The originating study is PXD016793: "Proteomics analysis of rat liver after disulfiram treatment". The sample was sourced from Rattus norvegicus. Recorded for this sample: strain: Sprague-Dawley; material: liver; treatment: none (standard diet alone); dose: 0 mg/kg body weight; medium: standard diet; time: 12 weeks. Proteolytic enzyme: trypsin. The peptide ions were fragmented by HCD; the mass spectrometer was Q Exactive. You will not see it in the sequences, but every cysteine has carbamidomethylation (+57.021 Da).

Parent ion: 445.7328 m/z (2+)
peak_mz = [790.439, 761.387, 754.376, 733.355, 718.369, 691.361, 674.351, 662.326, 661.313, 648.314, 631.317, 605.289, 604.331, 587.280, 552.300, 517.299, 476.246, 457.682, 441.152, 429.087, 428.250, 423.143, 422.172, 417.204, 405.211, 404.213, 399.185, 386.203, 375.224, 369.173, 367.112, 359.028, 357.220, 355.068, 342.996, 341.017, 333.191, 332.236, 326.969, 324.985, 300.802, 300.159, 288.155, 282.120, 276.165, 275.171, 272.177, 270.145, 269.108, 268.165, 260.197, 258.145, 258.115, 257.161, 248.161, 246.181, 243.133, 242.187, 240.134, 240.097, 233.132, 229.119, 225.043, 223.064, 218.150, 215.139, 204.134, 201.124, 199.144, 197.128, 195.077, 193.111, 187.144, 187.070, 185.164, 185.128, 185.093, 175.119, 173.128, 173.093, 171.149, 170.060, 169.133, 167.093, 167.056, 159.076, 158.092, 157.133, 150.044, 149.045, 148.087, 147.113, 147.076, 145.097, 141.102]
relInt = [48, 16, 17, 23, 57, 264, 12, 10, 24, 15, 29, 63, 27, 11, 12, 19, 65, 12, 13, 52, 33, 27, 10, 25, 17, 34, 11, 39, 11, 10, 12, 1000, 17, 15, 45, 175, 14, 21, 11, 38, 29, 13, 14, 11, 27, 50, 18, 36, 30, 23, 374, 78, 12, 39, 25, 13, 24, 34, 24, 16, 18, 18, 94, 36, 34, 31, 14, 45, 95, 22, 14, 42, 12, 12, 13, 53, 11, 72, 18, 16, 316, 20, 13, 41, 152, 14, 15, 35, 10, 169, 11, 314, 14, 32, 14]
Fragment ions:
m/z 175.119: y(1) +R
m/z 276.165: y(2) +T
m/z 405.211: y(3) +E
m/z 476.246: y(4) +A
m/z 605.289: y(5) +E
m/z 718.369: y(6) +L
m/z 173.093: b(2) +AT
m/z 158.092: y(1)-NH3
m/z 587.280: y(5)-H2O
m/z 268.165: b(3)-H2O
m/z 145.097: a(2)
First choice: ATLEAETR (confidence 90%)
Modified residues: none | Calculated mass: 889.4505 Da | Precursor mass error: +0.6 ppm | Explained intensity: 8% | From protein: Desmoplakin (Dsp, F1LMV6) | Position in protein: 1848-1855 | Protein's organism: Rattus norvegicus | Observed mass: 889.451 Da | Order not shown by the fragments: A1-T2
Apparently also in the isolation window: VVSSIEQK/2 at m/z 445.25, with y(1) 147.113, b(2) 199.144, y(2) 275.171, y(3) 404.213, y(4) 517.299, y(5) 604.331, y(6) 691.361